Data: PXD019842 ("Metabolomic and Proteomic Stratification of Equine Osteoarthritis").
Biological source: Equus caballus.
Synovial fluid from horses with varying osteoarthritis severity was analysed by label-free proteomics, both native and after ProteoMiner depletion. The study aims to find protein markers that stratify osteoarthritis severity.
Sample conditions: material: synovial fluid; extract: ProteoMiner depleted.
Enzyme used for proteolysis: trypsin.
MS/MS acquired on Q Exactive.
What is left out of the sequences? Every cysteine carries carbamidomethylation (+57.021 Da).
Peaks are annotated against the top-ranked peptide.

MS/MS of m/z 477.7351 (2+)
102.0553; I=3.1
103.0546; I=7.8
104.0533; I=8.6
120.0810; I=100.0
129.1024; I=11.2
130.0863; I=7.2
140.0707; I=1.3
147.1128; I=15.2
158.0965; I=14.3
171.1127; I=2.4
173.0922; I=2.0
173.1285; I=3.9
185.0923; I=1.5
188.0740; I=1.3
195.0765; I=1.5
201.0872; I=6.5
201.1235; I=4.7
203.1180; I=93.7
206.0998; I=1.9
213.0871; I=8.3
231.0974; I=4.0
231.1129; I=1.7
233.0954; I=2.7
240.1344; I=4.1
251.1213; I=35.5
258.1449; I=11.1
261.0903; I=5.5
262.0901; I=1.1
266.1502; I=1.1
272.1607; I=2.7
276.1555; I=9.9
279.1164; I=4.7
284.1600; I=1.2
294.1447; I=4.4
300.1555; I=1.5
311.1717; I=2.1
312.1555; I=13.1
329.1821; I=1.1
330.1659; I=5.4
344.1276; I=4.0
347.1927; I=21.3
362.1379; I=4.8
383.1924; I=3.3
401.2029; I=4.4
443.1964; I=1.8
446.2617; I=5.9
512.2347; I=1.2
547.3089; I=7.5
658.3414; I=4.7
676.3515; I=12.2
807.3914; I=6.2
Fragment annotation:
* 102.0553 = immonium E
* 104.0533 = immonium M
* 120.0810 = immonium F
* 129.1024 = y1-H2O
* 130.0863 = y1-NH3
* 147.1128 = y1
* 171.1127 = internal-VA
* 173.0922 = internal-AE-CO
* 173.1285 = internal-TV-CO
* 201.0872 = internal-AE
* 201.1235 = internal-TV
* 213.0871 = internal-ET-H2O
* 231.0974 = internal-ET
* 233.0954 = internal-ME-CO
* 251.1213 = a2
* 258.1449 = y2-H2O
* 261.0903 = internal-ME
* 272.1607 = internal-TVA
* 276.1555 = y2
* 279.1164 = b2
* 300.1555 = internal-VAE
* 329.1821 = y3-H2O
* 330.1659 = y3-NH3
* 344.1276 = internal-MET-H2O
* 347.1927 = y3
* 362.1379 = internal-MET
* 401.2029 = internal-ETVA
* 446.2617 = y4
* 547.3089 = y5
* 658.3414 = y6-H2O
* 676.3515 = y6
* 807.3914 = y7
Hits: {"FMETVAEK": 0.99}
PTMs: none | Formula: C42H67N9O14S | Calculated mass: 953.4528 Da | Matched intensity: 67% | Bond coverage: 7 of 7 | Protein: Clusterin (CLU, Q29482) | Location: 430-437 | Protein's organism: Equus caballus | Observed mass: 953.456 Da